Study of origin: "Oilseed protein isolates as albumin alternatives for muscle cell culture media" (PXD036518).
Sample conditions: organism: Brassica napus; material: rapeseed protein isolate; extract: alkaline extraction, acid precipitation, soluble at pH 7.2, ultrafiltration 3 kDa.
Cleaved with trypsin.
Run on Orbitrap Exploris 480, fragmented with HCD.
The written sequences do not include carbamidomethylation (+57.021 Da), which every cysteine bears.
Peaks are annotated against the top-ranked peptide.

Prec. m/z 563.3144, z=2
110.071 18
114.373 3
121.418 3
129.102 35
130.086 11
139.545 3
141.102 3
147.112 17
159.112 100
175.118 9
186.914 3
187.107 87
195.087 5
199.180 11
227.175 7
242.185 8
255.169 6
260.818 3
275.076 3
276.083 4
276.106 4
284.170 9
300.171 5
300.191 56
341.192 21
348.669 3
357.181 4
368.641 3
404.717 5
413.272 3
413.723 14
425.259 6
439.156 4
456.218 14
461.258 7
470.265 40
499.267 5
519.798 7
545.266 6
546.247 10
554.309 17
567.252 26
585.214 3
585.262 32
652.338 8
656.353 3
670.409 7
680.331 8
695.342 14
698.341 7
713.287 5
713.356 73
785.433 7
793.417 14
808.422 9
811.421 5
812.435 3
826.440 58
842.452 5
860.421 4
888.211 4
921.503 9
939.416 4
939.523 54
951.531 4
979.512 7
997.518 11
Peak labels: 110.07: immonium H | 129.10: y1-H2O | 130.09: y1-NH3 | 147.11: y1 | 159.11: a2 | 187.11: b2 | 195.09: int GH | 199.18: int LL-CO | 227.18: int LL | 242.19: int LK | 284.17: y2 | 300.19: b3 | 341.19: y3 | 348.67: y6-NH3++ | 357.18: y6++ | 404.72: y7-H2O++ | 413.27: b4 | 413.72: y7++ | 439.16: int EDGH | 456.22: y4 | 461.26: y8-H2O++ | 470.27: y8++ | 519.80: y9++ | 554.31: prec-H2O++ | 567.25: y5-H2O | 585.26: y5 | 670.41: b6 | 695.34: y6-H2O | 713.36: y6 | 785.43: b7 | 808.42: y7-H2O | 826.44: y7 | 842.45: b8 | 921.50: y8-H2O | 939.52: y8 | 979.51: b9
Match: SVLLKEDGHK (prob. 0.99)
Modified residues: none
Explained intensity: 83%
Bond coverage: 9 of 9
Order not shown by the fragments: none